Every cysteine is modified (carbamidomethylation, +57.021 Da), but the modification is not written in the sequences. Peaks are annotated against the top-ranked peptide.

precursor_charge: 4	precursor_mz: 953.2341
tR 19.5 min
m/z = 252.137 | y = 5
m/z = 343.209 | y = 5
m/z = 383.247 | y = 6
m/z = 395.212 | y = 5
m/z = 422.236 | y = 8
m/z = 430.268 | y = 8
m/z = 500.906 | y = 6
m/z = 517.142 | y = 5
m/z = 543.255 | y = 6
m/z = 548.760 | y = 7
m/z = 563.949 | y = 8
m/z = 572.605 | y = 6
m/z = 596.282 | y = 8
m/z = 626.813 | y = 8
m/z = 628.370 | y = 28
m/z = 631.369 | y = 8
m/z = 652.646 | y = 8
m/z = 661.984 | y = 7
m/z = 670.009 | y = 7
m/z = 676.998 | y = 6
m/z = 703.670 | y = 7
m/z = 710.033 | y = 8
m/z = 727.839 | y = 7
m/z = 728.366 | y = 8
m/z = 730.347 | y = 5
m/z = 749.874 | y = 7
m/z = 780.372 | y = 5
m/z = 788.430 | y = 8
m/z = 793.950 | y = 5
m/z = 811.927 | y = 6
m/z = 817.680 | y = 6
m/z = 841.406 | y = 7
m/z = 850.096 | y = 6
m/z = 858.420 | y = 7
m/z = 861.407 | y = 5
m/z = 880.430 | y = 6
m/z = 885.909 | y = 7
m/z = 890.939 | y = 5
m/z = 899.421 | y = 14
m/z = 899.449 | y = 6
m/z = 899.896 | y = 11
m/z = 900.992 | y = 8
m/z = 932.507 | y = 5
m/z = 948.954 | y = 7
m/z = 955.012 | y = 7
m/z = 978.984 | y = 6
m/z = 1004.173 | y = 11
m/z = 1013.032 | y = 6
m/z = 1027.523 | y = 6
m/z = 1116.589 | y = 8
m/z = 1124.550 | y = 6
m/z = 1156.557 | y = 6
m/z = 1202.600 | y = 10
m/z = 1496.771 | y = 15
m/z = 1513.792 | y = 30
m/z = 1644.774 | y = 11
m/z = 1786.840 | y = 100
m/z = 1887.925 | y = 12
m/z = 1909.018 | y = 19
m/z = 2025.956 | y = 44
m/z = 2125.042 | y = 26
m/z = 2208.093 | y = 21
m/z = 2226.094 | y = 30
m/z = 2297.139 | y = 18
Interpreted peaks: {"430.268": "y4+", "572.605": "b17+++", "596.282": "b18+++", "628.370": "y6+", "858.420": "b17++", "955.012": "y20-H2O++", "1156.557": "b36+++", "1202.600": "y12+", "1496.771": "y31++", "1513.792": "y15+", "1644.774": "b16+", "1786.840": "b18+", "1909.018": "y20-H2O+", "2025.956": "b21+", "2125.042": "b22+", "2208.093": "b23-H2O+", "2226.094": "b23+", "2297.139": "b24+"}
Shortlist:
1. TKPM(ox)ASVSNAHTSSTQAAPAAVTAPTLSSNQGTPTSPVK, fairly confident, 90%
PTMs: oxidation on M4 | Calculated mass: 3808.8901 Da | Explained intensity: 55% | Bonds covered: 12 of 38 | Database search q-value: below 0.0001 | Protein match: Protein phosphatase 1 regulatory subunit 12A (Ppp1r12a, Q9DBR7) | Protein positions: 374-412 | Stretches of unproven order: T1-S8, N9-Q16, P19-A21, P25-L27, S28-T33, P34-T35, P37-K39

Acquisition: The biological material was derived from Mus musculus. Proteins interacting with YBX1 were immunoprecipitated from total lysate of mouse bone marrow myeloma cells using a YBX1 antibody and identified by mass spectrometry. Recorded for this sample: material: bone marrow myeloma cells; treatment: immunoprecipitation with anti-YBX1 antibody; extract: YBX1 immunoprecipitate, in-gel trypsin digest. Protease for the digest: trypsin. Instrument and fragmentation method: Q Exactive HF, CID.